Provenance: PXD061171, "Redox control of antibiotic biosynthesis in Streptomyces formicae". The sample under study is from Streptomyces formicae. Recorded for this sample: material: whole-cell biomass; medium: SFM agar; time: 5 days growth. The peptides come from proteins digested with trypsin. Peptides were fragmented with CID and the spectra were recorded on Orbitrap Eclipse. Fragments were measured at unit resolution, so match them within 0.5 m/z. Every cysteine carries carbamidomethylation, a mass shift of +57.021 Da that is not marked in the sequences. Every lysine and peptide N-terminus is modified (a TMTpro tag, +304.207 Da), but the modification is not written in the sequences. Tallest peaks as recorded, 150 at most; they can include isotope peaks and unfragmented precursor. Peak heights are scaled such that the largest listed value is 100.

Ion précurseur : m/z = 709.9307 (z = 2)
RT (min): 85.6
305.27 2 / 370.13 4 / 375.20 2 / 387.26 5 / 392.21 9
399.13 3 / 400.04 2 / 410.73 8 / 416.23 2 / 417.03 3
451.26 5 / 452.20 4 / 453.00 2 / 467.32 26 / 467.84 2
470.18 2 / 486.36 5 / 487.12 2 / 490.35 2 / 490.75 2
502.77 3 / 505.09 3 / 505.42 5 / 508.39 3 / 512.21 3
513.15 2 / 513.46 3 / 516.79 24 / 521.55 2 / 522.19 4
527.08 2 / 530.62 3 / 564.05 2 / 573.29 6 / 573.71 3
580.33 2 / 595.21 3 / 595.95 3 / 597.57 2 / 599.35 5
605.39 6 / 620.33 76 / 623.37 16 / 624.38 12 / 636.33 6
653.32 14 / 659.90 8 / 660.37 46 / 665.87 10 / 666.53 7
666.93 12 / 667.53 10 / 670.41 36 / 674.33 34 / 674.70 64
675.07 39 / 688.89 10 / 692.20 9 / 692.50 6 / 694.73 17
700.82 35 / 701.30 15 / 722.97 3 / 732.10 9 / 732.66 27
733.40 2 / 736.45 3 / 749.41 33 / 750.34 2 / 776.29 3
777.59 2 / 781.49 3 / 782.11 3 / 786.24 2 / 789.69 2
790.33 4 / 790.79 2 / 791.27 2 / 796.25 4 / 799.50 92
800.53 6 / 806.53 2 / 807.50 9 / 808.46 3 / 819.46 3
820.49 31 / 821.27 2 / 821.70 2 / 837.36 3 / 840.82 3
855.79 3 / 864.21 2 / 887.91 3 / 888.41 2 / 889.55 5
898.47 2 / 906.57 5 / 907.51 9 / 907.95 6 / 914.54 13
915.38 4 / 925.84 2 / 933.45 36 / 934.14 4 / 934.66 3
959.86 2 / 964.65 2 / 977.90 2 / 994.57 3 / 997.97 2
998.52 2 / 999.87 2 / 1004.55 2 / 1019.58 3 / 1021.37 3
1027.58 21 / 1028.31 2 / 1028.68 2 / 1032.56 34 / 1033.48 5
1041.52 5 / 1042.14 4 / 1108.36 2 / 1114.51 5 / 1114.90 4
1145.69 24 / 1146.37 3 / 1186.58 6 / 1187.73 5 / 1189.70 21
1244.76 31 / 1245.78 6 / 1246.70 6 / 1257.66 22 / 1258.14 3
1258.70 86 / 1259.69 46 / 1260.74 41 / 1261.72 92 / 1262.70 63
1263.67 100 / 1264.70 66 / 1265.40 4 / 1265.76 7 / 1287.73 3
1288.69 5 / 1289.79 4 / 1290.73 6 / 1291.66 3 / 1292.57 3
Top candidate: SLDEALVLVR [99%]
Modifications: only the fixed ones; Chemical formula: C57[13C]7H112N14[15N]2O19; Calculated monoisotopic mass: 1417.8465 Da; Matched intensity: 29%; Backbone bonds with an ion: 9 of 9; Protein: Exoenzymes regulatory protein AepA in lipid-linked oligosaccharide synthesis cluster (KY5_1166c, A0A291Q3Y6); Organism: Streptomyces formicae; Order taken from the database: none
Fragment assignments:
387.26,y3
392.21,b1
486.36,y4
599.35,y5
620.33,b3
670.41,y6
700.82,precursor-H2O^2
749.41,b4
750.34,b4 M+1
781.49,y7-H2O
799.50,y7
800.53,y7 M+1
820.49,b5
914.54,y8
915.38,y8 M+1
933.45,b6
1027.58,y9
1032.56,b7
1033.48,b7 M+1
1145.69,b8
1244.76,b9
1245.78,b9 M+1